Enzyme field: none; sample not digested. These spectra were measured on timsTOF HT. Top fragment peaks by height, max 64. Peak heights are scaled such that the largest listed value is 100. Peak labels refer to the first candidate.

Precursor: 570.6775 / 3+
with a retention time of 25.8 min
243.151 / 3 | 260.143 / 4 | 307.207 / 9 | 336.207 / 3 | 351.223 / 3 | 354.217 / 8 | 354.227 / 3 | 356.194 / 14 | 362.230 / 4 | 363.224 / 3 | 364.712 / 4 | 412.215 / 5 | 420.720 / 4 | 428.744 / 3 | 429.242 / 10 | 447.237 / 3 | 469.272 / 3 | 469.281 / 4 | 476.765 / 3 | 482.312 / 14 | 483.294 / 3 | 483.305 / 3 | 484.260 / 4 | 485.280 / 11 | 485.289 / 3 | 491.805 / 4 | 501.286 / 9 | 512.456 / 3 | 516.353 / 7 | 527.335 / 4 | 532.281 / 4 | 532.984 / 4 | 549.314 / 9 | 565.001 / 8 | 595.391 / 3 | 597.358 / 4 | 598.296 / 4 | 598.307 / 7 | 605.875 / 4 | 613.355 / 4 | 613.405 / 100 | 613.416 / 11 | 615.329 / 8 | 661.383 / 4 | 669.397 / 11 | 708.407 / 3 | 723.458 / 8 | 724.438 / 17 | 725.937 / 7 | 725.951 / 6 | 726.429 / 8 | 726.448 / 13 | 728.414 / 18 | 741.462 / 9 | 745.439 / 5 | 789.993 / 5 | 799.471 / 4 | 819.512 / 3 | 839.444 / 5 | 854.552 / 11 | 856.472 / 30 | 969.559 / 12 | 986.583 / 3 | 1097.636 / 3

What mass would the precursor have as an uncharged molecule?
1709.011 Da [(m/z − 1.00728) × 3].

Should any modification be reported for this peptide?
Negative.

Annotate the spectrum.
516.353 = y(5); 613.405 = y(6); 307.207 = y(6)++; 741.462 = y(7); 854.552 = y(8); 491.805 = y(9)++; 669.397 = y(12)++; 725.937 = y(13)++; 789.993 = y(14)++; 260.143 = b(2); 501.286 = b(4); 615.329 = b(5); 728.414 = b(6); 364.712 = b(6)++; 856.472 = b(7); 428.744 = b(7)++; 969.559 = b(8); 485.280 = b(8)++; 549.314 = b(9)++; 724.438 = y(7)-NH3; 483.294 = y(9)-NH3++; 484.260 = b(4)-NH3; 598.307 = b(5)-NH3; 839.444 = b(7)-NH3; 476.765 = b(8)-NH3++; 565.001 = p-NH3+++; 354.217 = int. PGKA; 356.194 = int. LQN; 469.281 = int. LQNL; 482.312 = int. PGKAK

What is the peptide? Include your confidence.
#1 MKLQNLQLQPGKAKL (0.99)

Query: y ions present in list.
y5, y6, y7, y8, y9, y12, y13 and y14.

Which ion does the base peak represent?
m/z 613.405 represents y(6), namely the last 6 residues (PGKAKL), charge 1+.